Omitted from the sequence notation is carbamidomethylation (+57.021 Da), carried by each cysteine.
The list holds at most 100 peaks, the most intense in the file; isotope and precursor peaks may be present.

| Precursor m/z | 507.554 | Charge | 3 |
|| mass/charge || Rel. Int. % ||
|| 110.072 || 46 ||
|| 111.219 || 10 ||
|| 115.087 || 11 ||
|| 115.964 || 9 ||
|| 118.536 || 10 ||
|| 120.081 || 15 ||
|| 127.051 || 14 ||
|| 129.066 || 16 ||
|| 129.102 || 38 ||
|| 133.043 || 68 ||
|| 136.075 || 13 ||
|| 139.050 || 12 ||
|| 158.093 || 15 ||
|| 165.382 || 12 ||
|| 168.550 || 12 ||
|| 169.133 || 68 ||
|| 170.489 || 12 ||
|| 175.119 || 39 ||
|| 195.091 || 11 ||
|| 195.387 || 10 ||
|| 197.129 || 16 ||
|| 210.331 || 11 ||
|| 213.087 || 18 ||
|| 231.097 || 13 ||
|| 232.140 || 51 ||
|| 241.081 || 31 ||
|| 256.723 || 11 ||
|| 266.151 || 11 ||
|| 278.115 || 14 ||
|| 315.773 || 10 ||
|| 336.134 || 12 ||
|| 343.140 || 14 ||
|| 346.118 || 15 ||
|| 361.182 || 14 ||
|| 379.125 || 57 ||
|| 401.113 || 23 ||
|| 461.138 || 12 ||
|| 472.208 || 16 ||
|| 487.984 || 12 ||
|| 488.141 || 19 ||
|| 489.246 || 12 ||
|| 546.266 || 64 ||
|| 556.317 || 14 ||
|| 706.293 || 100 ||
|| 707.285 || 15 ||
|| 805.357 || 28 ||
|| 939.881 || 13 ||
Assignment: EECSIPVCGQEGR, 99%
Modifications: only the fixed ones | Monoisotopic mass: 1519.6395 Da | Intensity explained: 48% | Source protein: Prothrombin (F2, P18292) | Residues the ladder does not order: E1-P6
Assignments:
133.043,imm C(cam)
158.093,y1-NH3
175.119,y1
231.097,a2
232.140,y2
241.081,b2-H2O
346.118,int. CGQ
361.182,y3
401.113,b3-H2O
472.208,y4-NH3
488.141,b4-H2O
489.246,y4
546.266,y5
706.293,y6
805.357,y7

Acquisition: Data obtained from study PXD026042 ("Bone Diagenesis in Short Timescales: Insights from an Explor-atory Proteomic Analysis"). The sample originates from Rattus rattus. Bone decalcified in 10% formic acid; the insoluble pellet was extracted with guanidine hydrochloride, buffer-exchanged, reduced, alkylated, trypsin-digested and C18-desalted; nanoLC-MS/MS on a Q Exactive Plus with a top-10 DDA method. Experimental condition: material: limb bone; extract: acid-insoluble guanidine hydrochloride extract. Enzyme: trypsin.